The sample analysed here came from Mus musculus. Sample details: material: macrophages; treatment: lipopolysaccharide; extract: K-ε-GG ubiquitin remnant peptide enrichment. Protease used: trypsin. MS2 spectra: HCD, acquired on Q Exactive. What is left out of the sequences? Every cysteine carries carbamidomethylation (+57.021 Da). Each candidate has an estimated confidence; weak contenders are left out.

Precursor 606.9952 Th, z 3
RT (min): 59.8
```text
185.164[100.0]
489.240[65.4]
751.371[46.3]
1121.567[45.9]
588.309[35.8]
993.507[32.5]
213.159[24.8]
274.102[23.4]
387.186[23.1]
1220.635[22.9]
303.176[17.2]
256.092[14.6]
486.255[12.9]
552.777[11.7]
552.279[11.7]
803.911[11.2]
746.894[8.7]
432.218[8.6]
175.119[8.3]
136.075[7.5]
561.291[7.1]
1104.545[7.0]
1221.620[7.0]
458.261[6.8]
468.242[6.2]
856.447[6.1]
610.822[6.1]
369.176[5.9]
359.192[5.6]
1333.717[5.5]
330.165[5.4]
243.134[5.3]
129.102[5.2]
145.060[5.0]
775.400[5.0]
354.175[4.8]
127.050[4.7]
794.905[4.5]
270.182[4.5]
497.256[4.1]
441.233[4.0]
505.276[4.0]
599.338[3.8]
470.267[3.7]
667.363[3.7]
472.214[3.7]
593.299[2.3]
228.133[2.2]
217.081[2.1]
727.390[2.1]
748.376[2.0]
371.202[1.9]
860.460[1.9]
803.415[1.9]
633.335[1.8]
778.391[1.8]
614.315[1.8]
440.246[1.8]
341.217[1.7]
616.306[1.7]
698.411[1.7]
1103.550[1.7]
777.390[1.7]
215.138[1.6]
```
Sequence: VIGSELVQK(gg)YVGEGAR [very strong, 99%]
Molecular formula: C79H131N23O26
Calculated monoisotopic mass: 1817.9636 Da
Error: +0.1 ppm
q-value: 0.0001
Protein: 26S proteasome regulatory subunit 7 (Psmc2, P46471)
Residues: 240-255
Peaks accounted for: y_1 175.119, y_3 303.176, y_4 432.218, y_5 489.240, y_6 588.309, y_7 751.371, y_8 993.507, y_8²⁺ 497.256, y_9 1121.567, y_9²⁺ 561.291, y_10 1220.635, y_10²⁺ 610.822, y_11 1333.717, y_11²⁺ 667.363, y_13²⁺ 775.400, y_14²⁺ 803.911, y_15²⁺ 860.460, b_2 213.159, b_3 270.182, b_5 486.255, b_6 599.338, b_7 698.411, y_5-NH3 472.214, y_9-H2O 1103.550, y_9-NH3 1104.545, y_9-H2O²⁺ 552.279, y_9-NH3²⁺ 552.777, y_14-H2O²⁺ 794.905, b_5-H2O 468.242, a_2 185.164, a_5 458.261, GS-H2O internal 127.050, GS internal 145.060, EL-CO internal 215.138, SE internal 217.081, VQ internal 228.133, EL internal 243.134, GSE-H2O internal 256.092, GSE internal 274.102, SEL internal 330.165, LVQ internal 341.217, QK(gg) internal 371.202, IGSE internal 387.186, K(gg)YV internal 505.276, VQK(gg)Y internal 633.335, Y immonium 136.075